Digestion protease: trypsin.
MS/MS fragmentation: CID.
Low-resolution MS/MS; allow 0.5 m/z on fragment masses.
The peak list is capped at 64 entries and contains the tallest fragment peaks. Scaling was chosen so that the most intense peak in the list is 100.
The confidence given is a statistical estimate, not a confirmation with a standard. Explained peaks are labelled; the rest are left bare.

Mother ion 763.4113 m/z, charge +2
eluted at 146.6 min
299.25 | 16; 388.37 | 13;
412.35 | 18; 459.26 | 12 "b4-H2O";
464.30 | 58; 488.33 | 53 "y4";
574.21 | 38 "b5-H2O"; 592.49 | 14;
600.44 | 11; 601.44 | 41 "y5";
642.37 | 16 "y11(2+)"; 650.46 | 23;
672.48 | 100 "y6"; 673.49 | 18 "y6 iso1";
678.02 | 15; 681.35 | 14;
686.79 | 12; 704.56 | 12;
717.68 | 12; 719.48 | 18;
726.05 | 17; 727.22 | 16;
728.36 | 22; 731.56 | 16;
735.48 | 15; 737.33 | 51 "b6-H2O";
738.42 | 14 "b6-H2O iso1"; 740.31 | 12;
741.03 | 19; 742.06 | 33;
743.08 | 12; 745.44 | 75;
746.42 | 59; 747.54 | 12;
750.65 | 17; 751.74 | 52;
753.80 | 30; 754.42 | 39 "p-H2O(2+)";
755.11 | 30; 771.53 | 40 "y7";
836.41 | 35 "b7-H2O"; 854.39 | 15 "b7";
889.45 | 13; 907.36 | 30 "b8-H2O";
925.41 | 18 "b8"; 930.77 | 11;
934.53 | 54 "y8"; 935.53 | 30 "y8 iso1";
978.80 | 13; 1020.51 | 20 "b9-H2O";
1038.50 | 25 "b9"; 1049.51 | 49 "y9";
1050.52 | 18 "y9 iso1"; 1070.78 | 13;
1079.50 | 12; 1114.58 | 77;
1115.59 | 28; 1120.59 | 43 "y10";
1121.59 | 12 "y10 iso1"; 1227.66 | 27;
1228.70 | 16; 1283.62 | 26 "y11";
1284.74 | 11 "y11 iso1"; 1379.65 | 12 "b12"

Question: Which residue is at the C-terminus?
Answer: K = lysine.

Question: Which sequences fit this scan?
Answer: ELYADYVALDLLK, almost certain, 99%

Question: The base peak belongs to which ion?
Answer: The peak at m/z 672.48 is y6: the last 6 residues (ALDLLK), charge 1+.

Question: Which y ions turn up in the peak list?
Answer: y4, y5, y6, y7, y8, y9, y10 and y11.

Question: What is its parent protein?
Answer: Di-N-acetylchitobiase (CGI_10012733, K1QKU5), residues 124 to 136 (shared; other genes: 2).

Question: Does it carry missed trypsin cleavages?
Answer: Zero.